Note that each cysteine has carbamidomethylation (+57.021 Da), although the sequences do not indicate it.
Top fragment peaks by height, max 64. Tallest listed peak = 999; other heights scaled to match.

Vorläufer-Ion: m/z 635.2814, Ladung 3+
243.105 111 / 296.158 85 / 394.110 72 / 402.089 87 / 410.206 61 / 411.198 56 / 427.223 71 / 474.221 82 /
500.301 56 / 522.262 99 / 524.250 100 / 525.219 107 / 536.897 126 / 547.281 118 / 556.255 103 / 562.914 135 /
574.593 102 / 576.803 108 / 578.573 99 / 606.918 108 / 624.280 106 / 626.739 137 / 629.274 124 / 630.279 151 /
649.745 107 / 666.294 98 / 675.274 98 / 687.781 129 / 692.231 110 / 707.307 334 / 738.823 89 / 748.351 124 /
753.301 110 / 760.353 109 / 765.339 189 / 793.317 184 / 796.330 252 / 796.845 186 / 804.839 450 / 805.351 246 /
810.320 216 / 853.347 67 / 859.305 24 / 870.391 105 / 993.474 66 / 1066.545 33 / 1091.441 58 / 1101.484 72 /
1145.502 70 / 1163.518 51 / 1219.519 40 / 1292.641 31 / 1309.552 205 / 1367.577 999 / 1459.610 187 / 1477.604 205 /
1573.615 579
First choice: NAGLANSTDSCFADLGYK (uncertain)
Annotated peaks: 1477.604 = y13 | 243.105 = b3 | 427.223 = b5 | 629.274 = p-H2O^3

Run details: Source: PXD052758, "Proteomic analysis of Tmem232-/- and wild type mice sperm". Sample organism: Mus musculus. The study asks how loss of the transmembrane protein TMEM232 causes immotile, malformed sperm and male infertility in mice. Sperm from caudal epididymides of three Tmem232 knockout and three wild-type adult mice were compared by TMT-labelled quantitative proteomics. The sample: material: sperm from caudal epididymis; time: 8 weeks old; multiplexed genotypes: Tmem232 knockout and wild type. The protein sample was treated with trypsin for digestion. The experiment used timsTOF Pro as its mass spectrometer. Processing: isotope clusters collapsed and converted to charge 1; other peaks left as measured.